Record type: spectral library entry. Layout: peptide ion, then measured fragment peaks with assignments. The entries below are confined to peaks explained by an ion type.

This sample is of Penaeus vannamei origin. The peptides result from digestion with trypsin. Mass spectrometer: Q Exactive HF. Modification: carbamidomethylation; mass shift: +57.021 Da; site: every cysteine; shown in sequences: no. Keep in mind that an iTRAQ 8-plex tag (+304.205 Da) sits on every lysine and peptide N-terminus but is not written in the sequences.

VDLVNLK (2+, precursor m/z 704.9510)
* 305.208 = 3856 (intact tag)
* 404.275 = 4710 (b1)
* 451.314 = 4398 (y1)
* 491.299 = 1161 (a2)
* 519.303 = 10000 (b2)
* 564.394 = 1152 (y2)
* 604.386 = 981 (a3)
* 632.386 = 6319 (b3)
* 678.444 = 1247 (y3)
* 731.454 = 3568 (b4)
* 845.504 = 2164 (b5)
* 890.589 = 1158 (y5)
* 958.572 = 1146 (b6)
* 1005.621 = 1882 (y6)
Confidence in the match: near certain, 99%

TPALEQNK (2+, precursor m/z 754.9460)
* 305.210 = 3757 (intact tag)
* 406.257 = 9340 (b1)
* 411.226 = 729 (int PALE)
* 451.315 = 4258 (y1)
* 552.320 = 1070 (y7++)
* 565.358 = 2252 (y2)
* 574.348 = 1443 (b3)
* 676.392 = 1252 (y3-NH3)
* 687.435 = 1150 (b4)
* 693.422 = 1651 (y3)
* 745.941 = 2806 (precursor-H2O++)
* 816.475 = 1042 (b5)
* 822.459 = 1440 (y4)
* 935.546 = 1065 (y5)
* 1006.584 = 702 (y6)
* 1058.582 = 918 (b7)
* 1086.615 = 689 (y7-NH3)
* 1103.635 = 10000 (y7)
Confidence in the match: near certain, 99%

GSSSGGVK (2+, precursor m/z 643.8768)
* 305.209 = 5651 (intact tag)
* 362.228 = 7028 (b1)
* 449.261 = 3457 (b2)
* 451.313 = 10000 (y1)
* 536.293 = 3000 (b3)
* 605.312 = 1758 (b4-H2O)
* 623.319 = 1964 (b4)
* 634.875 = 2989 (precursor-H2O++)
* 635.367 = 2700 (precursor-NH3++)
* 664.429 = 2023 (y4)
* 737.369 = 5850 (b6)
* 808.439 = 3654 (a7)
* 836.435 = 6667 (b7)
* 838.482 = 2082 (y6)
* 925.516 = 1965 (y7)
Confidence in the match: near certain, 99%